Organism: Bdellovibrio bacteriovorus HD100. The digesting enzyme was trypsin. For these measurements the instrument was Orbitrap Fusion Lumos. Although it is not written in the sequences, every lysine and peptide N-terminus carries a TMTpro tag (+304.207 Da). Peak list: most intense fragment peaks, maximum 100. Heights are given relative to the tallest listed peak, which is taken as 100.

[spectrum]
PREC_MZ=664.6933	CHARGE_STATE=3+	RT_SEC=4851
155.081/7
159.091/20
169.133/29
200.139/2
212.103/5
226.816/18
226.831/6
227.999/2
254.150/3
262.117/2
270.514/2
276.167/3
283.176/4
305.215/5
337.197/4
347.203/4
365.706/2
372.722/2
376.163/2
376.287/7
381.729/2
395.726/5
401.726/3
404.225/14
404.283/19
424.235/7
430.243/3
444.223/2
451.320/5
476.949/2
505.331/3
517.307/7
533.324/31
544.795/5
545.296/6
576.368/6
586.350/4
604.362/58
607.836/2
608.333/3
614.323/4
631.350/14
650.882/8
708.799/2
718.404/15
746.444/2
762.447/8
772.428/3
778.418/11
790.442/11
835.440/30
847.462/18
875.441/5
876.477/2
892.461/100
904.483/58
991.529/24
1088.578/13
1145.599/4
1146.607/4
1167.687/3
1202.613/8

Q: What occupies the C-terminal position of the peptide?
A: Residue: arginine (R).

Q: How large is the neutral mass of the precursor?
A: Applying (m/z − 1.00728) × 3 yields 1991.058 Da.

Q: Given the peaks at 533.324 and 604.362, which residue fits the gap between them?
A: The peaks are 71.038 apart, matching alanine (A) with residue mass 71.037.

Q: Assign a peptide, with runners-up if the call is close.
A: VEAWGGPVGGFNLGATR (confidence 0.99)

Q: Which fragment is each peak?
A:
GP internal	155.081
immonium W	159.091
GGP internal	212.103
GPV internal	254.150
FN internal	262.117
y2	276.167
whole tag	305.215
y3	347.203
GGFN internal	376.163
a1	376.287
y4	404.225
b1	404.283
a2	505.331
y5	517.307
b2	533.324
y11(2+)	544.795
y11(2+)+i	545.296
a3	576.368
b3-H2O	586.350
b3	604.362
y6-NH3	614.323
y6	631.350
a4	762.447
b4-H2O	772.428
y7	778.418
b4	790.442
y8	835.440
b5	847.462
y9-NH3	875.441
y9	892.461
b6	904.483
y10	991.529
y11	1088.578
y12	1145.599
y12+i	1146.607
y13	1202.613

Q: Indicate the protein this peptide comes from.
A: Uncharacterized protein (Bd2429, Q6MKG4), residues 448 to 464.